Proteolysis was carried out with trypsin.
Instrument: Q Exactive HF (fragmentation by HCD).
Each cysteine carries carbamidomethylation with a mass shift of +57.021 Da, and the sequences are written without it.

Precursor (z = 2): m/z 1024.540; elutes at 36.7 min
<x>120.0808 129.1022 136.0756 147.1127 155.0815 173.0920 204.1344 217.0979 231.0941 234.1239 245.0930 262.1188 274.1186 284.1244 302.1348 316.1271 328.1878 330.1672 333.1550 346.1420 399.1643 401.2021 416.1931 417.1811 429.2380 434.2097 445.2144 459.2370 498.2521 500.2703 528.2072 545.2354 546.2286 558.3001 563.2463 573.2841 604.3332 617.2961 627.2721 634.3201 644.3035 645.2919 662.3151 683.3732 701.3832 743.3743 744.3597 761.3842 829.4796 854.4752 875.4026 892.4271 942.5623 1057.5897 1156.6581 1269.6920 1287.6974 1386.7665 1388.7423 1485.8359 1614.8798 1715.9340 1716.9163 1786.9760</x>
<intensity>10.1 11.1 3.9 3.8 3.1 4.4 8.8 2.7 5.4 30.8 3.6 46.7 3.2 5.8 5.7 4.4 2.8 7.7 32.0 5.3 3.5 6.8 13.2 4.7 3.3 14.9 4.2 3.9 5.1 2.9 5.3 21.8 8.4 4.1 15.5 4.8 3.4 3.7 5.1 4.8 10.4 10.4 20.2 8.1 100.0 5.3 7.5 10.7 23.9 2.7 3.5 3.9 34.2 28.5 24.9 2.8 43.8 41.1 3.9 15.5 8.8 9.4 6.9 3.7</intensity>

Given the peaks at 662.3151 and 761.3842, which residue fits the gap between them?
gap=99.0691; residue=valine (V); residue mass=99.0684

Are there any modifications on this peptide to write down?
No, none to report.

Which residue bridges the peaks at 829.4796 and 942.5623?
Difference 113.0827, in line with leucine or isoleucine (L/I) (residue mass 113.0841).

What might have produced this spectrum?
NFATEVVMVDIKPGLTEGK (99%)

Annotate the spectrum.
120.0808: imm. F | 129.1022: y1-H2O | 147.1127: y1 | 155.0815: int(PG) | 173.0920: int(AT) | 204.1344: y2 | 234.1239: a2 | 245.0930: b2-NH3 | 262.1188: b2 | 284.1244: int(ATE-H2O) | 302.1348: int(ATE) | 316.1271: b3-NH3 | 328.1878: int(EVV) | 330.1672: int(TEV) | 333.1550: b3 | 346.1420: int(MVD) | 401.2021: int(ATEV) | 416.1931: b4-H2O | 417.1811: b4-NH3 | 429.2380: int(TEVV) | 445.2144: int(VMVD) | 545.2354: b5-H2O | 563.2463: b5 | 604.3332: y6 | 634.3201: a6 | 644.3035: b6-H2O | 645.2919: b6-NH3 | 662.3151: b6 | 683.3732: y7-H2O | 701.3832: y7 | 743.3743: b7-H2O | 744.3597: b7-NH3 | 761.3842: b7 | 829.4796: y8 | 875.4026: b8-NH3 | 892.4271: b8 | 942.5623: y9 | 1057.5897: y10 | 1156.6581: y11 | 1269.6920: y12-H2O | 1287.6974: y12 | 1386.7665: y13 | 1485.8359: y14 | 1786.9760: y17

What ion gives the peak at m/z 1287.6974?
m/z: 1287.6974 | Ion: y12 | Description: the last 12 residues (MVDIKPGLTEGK), charge 1+